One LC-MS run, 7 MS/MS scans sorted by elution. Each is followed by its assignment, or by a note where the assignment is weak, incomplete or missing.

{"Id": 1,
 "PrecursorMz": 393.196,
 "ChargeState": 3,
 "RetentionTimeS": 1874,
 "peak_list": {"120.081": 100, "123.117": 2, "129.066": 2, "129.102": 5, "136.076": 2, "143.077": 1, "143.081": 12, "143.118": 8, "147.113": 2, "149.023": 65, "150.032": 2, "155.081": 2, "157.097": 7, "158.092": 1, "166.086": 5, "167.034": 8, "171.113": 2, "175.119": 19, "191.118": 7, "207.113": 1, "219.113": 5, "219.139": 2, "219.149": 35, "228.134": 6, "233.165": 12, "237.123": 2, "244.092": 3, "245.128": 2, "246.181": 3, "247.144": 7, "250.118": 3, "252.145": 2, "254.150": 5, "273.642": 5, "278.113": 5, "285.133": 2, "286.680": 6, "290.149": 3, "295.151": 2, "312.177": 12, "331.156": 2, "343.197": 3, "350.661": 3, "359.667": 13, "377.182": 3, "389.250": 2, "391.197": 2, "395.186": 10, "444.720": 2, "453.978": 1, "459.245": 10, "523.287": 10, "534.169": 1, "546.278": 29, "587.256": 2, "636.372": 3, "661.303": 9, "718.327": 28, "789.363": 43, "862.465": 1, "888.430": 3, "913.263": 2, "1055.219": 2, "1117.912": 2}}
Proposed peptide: AAFVAGDSFHR
Confidence in the match: 99%
Runners-up: none
Matched intensity: 68%
Protein: phosphoribulokinase (THSYN_02700, A0A2K8U3I8)
Measured neutral mass: 1176.566 Da
Fragment annotation: {"Imm-F": 120.081, "int. AG": 129.066, "b2": 143.081, "int. VA-CO": 143.118, "y1-NH3": 158.092, "int. VA": 171.113, "y1": 175.119, "int. AF-CO": 191.118, "int. AF": 219.113, "int. FV-CO": 219.149, "int. VAG": 228.134, "int. AGD": 244.092, "int. FV": 247.144, "y4^2+": 273.642, "int. FH": 285.133, "b3": 290.149, "y2-NH3": 295.151, "y2": 312.177, "y5^2+": 331.156, "y6-H2O^2+": 350.661, "y6^2+": 359.667, "y7^2+": 395.186, "y8^2+": 444.720, "y3": 459.245, "y4": 546.278, "y5": 661.303, "y6": 718.327, "y7": 789.363, "y8": 888.430}

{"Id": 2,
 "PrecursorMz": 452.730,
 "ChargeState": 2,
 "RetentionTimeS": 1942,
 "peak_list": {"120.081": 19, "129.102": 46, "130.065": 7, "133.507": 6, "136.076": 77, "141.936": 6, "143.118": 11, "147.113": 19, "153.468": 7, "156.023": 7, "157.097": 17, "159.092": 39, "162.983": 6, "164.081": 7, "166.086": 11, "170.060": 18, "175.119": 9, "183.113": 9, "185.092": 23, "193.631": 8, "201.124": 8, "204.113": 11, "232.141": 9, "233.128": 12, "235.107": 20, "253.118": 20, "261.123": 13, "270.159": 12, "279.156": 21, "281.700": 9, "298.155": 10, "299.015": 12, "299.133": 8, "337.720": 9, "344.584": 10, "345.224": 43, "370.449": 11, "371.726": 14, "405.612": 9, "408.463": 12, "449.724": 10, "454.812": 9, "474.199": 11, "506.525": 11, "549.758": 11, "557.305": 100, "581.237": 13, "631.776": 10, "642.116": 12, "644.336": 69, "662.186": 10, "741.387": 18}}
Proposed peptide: YPSPDGLR
Confidence in the match: 98%
Runners-up: none
Matched intensity: 40%
Protein: Glycogen synthase (glgA, A0A2K8U6P6)
Measured neutral mass: 903.445 Da
Fragment annotation: {"Imm-Y": 136.076, "y1": 175.119, "a2": 233.128, "b2": 261.123, "y5^2+": 279.156, "y3": 345.224, "y5": 557.305, "y6": 644.336, "y7": 741.387}

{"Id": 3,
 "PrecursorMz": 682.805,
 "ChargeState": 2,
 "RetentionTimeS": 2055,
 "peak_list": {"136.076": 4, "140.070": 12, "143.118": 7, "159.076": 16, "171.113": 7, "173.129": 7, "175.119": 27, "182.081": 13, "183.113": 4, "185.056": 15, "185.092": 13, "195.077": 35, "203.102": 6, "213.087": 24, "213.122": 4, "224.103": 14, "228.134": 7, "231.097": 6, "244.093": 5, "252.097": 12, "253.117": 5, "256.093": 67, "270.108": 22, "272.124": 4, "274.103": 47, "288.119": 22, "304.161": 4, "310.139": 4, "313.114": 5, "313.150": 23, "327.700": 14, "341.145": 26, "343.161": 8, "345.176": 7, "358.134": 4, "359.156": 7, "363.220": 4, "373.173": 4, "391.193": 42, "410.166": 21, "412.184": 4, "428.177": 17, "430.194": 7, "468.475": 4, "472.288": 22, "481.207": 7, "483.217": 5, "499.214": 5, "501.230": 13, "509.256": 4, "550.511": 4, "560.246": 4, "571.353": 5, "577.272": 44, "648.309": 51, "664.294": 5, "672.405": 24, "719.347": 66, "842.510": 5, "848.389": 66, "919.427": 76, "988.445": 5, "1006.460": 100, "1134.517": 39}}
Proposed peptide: ETGASAEAAWSER
Confidence in the match: 99%
Runners-up: none
Matched intensity: 59%
Protein: Transketolase (THSYN_04815, A0A2K8U430)
Measured neutral mass: 1363.595 Da
Fragment annotation: {"int. TG": 159.076, "y1": 175.119, "a2": 203.102, "b2-H2O": 213.087, "b2": 231.097, "b3-H2O": 270.108, "int. AEA": 272.124, "b3": 288.119, "y2": 304.161, "b4-H2O": 341.145, "int. AEAA": 343.161, "b4": 359.156, "y3": 391.193, "b5-H2O": 428.177, "b6-H2O": 499.214, "y4-NH3": 560.246, "y4": 577.272, "y5": 648.309, "y6": 719.347, "y7": 848.389, "y8": 919.427, "y9-H2O": 988.445, "y9": 1006.460, "y11": 1134.517}

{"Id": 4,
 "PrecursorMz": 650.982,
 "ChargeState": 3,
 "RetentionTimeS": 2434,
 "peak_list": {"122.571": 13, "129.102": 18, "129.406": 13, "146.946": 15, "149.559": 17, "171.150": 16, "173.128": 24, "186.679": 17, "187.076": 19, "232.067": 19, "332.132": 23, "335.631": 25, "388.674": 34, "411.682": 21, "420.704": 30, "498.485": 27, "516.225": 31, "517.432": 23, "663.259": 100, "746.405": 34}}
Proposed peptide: RPM[+15.9949]DM[+15.9949]LQATEDATGAALK
Confidence in the match: 60%
Runners-up: none
Measured neutral mass: 1949.924 Da
Fragment annotation: {"y1-H2O": 129.102, "b5^2+": 332.132, "b6^2+": 388.674, "b4": 516.225, "b5": 663.259, "y8": 746.405}

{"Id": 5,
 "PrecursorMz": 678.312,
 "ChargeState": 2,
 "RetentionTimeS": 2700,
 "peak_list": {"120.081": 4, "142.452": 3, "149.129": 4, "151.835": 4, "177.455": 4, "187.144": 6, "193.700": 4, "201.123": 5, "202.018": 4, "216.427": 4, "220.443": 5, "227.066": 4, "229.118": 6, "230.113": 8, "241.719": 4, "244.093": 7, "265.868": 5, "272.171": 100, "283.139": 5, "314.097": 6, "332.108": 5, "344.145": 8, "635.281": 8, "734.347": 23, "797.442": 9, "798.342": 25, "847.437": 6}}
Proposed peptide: LDDTLYTM[+15.9949]DPR
Confidence in the match: 99%
Runners-up: none
Matched intensity: 68%
Protein: Uncharacterized protein (THSYN_15405, A0A2K8U9B9)
Measured neutral mass: 1354.609 Da
Fragment annotation: {"a2": 201.123, "b2": 229.118, "y2": 272.171, "int. DDT-H2O": 314.097, "int. DDT": 332.108, "b3": 344.145, "y5": 635.281, "y6-CH4SO": 734.347, "y6": 798.342}

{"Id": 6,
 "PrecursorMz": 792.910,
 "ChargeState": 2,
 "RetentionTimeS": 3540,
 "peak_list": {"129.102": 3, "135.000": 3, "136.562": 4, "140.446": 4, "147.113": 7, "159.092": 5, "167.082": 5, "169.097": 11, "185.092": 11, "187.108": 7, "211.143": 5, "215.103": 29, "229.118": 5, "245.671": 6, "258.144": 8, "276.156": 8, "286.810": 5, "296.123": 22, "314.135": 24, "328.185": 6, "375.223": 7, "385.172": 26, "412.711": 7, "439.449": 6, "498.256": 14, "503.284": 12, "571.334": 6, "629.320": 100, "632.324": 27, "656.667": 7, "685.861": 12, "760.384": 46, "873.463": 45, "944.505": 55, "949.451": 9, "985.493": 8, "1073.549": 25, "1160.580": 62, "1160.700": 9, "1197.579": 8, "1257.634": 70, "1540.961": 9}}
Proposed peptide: VDLPSEAIQEQVEK
Confidence in the match: 99%
Runners-up: none
Matched intensity: 86%
Protein: Trigger factor (tig, A0A2K8UC42)
Measured neutral mass: 1583.805 Da
Fragment annotation: {"y1-H2O": 129.102, "y1": 147.113, "int. PS-H2O": 167.082, "int. PS": 185.092, "a2": 187.108, "int. LP": 211.143, "b2": 215.103, "int. DL": 229.118, "y2-H2O": 258.144, "y2": 276.156, "int. PSE-H2O": 296.123, "int. PSE": 314.135, "b3": 328.185, "y3": 375.223, "int. PSEA": 385.172, "int. PSEAI": 498.256, "y4": 503.284, "y11^2+": 629.320, "y5": 632.324, "y12^2+": 685.861, "y6": 760.384, "y7": 873.463, "y8": 944.505, "y9": 1073.549, "y10": 1160.580, "y11": 1257.634}

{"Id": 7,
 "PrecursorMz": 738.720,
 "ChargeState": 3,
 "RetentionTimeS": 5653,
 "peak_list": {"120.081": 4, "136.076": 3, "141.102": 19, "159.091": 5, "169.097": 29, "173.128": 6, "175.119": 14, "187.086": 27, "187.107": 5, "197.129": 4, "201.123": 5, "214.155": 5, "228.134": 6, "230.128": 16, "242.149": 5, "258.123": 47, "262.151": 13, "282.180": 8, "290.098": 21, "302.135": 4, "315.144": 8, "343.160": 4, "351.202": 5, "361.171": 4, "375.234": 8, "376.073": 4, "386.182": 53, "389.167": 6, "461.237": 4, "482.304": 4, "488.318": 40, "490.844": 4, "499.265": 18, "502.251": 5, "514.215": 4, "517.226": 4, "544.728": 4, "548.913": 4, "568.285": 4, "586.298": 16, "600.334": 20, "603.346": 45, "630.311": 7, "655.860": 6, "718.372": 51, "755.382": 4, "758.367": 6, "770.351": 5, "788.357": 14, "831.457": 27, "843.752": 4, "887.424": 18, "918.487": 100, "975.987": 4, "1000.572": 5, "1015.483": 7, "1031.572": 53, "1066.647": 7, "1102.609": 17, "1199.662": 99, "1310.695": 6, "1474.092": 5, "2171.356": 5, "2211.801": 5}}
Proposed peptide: AWQLSSDVQPALSIDDLLSR
Confidence in the match: 99%
Runners-up: none
Matched intensity: 85%
Protein: 3-phosphoglycerate dehydrogenase (THSYN_20680, A0A2K8UC20)
Measured neutral mass: 2213.138 Da
Fragment annotation: {"int. PA-CO": 141.102, "Imm-W": 159.091, "int. PA": 169.097, "int. LS-CO": 173.128, "y1": 175.119, "int. LS": 201.123, "int. QL-CO": 214.155, "int. VQ": 228.134, "a2": 230.128, "int. QL": 242.149, "b2": 258.123, "y2": 262.151, "int. PAL": 282.180, "int. SSD": 290.098, "int. SDV": 302.135, "int. WQ": 315.144, "int. DVQ": 343.160, "y3": 375.234, "b3": 386.182, "int. SSDV": 389.167, "y4": 488.318, "b4": 499.265, "b5-H2O": 568.285, "b5": 586.298, "y11^2+": 600.334, "y5": 603.346, "y6": 718.372, "b7-H2O": 770.351, "b7": 788.357, "y7": 831.457, "b8": 887.424, "y8": 918.487, "b9": 1015.483, "y9": 1031.572, "y10": 1102.609, "y11": 1199.662, "y12-NH3": 1310.695}

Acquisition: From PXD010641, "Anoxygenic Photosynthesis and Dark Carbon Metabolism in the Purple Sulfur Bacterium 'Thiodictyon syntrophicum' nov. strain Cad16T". Sample species: Candidatus Thiodictyon syntrophicum str. Cad16. Conditions of this sample: strain: Cad16T; genome: GCA_002813775.1; material: cells from in situ dialysis bag culture; medium: autotrophic Pfennig's medium II; setting: Lake Cadagno chemocline, in situ. Protease for the digest: trypsin. Acquired on Q Exactive with HCD.